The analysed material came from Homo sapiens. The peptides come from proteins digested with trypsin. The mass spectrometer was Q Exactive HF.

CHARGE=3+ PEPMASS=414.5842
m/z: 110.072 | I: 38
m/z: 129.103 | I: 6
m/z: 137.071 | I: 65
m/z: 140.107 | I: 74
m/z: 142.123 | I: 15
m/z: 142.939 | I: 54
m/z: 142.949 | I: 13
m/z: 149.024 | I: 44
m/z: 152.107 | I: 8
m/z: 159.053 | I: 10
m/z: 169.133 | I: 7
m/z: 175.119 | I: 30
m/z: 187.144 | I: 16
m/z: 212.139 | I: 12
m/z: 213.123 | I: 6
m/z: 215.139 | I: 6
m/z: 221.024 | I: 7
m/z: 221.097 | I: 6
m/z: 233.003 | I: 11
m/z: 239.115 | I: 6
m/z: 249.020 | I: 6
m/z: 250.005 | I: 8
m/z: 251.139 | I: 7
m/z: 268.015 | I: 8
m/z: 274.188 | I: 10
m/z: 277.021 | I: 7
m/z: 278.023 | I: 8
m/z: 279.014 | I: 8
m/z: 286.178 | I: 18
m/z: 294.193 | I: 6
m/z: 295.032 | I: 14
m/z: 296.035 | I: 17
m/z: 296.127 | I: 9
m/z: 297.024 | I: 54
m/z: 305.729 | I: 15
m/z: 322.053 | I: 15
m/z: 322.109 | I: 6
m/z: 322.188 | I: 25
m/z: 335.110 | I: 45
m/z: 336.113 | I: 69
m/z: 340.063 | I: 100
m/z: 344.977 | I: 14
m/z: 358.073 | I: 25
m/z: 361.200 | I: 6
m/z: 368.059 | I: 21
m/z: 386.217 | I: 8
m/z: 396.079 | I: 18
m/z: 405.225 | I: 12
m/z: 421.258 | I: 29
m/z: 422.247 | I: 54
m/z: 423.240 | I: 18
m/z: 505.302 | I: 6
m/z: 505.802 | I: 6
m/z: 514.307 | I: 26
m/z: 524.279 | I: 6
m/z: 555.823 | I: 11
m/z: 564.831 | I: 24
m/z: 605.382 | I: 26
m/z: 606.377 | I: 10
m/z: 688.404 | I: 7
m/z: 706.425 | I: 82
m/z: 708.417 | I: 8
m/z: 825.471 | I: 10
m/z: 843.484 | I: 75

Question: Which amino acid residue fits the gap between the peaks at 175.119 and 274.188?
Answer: A gap of 99.069 fits valine (V), residue mass 99.068.

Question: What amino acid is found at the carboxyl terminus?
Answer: Arginine, written R.

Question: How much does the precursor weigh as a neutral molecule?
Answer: 1240.731 Da, from (m/z − 1.00728) × 3.

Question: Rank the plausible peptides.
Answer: LTK(prop)HTK(prop)FVR
Confidence: probable, 90%
Also possible: nothing close

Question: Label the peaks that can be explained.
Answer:
706.425 y5
843.484 y6
422.247 y6(2+)
110.072 immonium H
175.119 y1
421.258 y3
605.382 y4
514.307 y7(2+)
564.831 y8(2+)
187.144 a2
555.823 y8-H2O(2+)
825.471 y6-H2O
274.188 y2
215.139 b2
505.802 y7-H2O(2+) 13C
505.302 y7-H2O(2+)

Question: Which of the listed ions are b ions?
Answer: b2.

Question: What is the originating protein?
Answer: Large ribosomal subunit protein eL36 (RPL36, Q9Y3U8), residues 33 to 41.

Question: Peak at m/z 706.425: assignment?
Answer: The peak at m/z 706.425 is the ion y5, which here means the last 5 residues (TKFVR), charge 1+.